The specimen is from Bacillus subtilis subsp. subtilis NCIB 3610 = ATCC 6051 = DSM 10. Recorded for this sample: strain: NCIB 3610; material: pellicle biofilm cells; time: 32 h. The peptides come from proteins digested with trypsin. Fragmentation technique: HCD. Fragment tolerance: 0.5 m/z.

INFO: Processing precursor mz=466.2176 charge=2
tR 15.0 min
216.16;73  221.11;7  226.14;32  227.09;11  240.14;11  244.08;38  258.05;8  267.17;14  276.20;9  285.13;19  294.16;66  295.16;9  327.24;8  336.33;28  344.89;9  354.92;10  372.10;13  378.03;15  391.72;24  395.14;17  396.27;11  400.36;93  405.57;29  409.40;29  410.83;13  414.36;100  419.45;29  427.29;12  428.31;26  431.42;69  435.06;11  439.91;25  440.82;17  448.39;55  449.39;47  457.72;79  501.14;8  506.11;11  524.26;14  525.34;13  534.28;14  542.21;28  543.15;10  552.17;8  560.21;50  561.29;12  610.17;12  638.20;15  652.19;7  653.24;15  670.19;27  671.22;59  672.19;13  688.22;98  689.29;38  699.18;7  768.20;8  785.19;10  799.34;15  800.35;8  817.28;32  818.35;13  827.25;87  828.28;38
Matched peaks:
216.16  a2
226.14  b2-H2O
244.08  b2
294.16  y2
372.10  b3
409.40  y6(2+)
501.14  b4
542.21  y4-H2O
543.15  y4-H2O+i
560.21  y4
561.29  y4+i
638.20  b5
688.22  y5
689.29  y5+i
768.20  b6-NH3
785.19  b6
799.34  y6-H2O
817.28  y6
818.35  y6+i
Best match: NEQEHFK
ID confidence: 99%
Molecular formula: C40H58N12O14
Theoretical neutral mass: 930.4195 Da
Error: +1.2 ppm
Bond coverage: 6 of 6
Precursor neutral mass: 930.421 Da
Order not fixed by the main ion series: none